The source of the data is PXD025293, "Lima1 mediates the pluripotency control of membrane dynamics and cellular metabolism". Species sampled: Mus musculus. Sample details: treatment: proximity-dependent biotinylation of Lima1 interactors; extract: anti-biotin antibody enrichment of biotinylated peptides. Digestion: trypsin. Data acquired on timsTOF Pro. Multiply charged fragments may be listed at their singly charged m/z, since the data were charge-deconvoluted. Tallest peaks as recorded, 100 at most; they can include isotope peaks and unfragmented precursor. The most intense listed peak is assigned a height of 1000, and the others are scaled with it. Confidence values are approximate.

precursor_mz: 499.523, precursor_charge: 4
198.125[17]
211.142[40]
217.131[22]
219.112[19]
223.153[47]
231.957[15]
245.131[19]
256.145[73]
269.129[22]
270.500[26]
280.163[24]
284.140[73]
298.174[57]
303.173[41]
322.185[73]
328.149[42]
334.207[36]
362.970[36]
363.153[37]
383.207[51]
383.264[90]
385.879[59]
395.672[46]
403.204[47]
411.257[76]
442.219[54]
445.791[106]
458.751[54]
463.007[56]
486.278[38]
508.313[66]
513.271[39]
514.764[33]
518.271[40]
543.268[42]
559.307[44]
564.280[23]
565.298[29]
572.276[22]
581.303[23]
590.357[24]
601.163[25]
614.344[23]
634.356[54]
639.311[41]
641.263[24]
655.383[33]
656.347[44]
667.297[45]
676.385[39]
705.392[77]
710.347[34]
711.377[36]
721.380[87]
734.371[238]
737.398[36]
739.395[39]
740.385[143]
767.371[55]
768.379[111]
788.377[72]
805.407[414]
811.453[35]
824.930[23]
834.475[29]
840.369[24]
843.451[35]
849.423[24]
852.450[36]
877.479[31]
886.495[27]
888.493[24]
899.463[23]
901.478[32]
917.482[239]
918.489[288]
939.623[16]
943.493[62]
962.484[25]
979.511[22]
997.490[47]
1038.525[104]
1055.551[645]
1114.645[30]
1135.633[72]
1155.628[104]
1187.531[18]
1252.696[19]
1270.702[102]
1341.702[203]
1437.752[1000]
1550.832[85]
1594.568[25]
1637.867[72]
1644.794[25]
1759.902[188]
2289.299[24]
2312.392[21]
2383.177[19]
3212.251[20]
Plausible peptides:
#1 FPLSLPWVHLAFQHFR (0.99)
Modified residues: none; Monoisotopic mass: 1994.0679 Da; Explained intensity: 50%; Cleavages seen: 10 of 15; Neutral mass: 1994.063 Da; Residues whose order the peaks leave open: F1-P2, W7-V8, F12-H14, F15-R16
Ions assigned: 211.142 -> internal PL, 217.131 -> a2, 219.112 -> internal AF, 245.131 -> b2, 256.145 -> internal PW-CO, 280.163 -> internal PLS-H2O, 284.140 -> internal PW, 298.174 -> internal PLS, 322.185 -> y2, 383.207 -> internal PWV, 403.204 -> y6 2+, 411.257 -> internal PLSL, 442.219 -> y3-NH3, 508.313 -> internal PLSLP, 655.383 -> b6, 734.371 -> y5, 788.377 -> y6-NH3, 805.407 -> y6, 918.489 -> y7, 1038.525 -> y8-NH3, 1055.551 -> y8, 1437.752 -> y11, 1550.832 -> y12, 1637.867 -> y13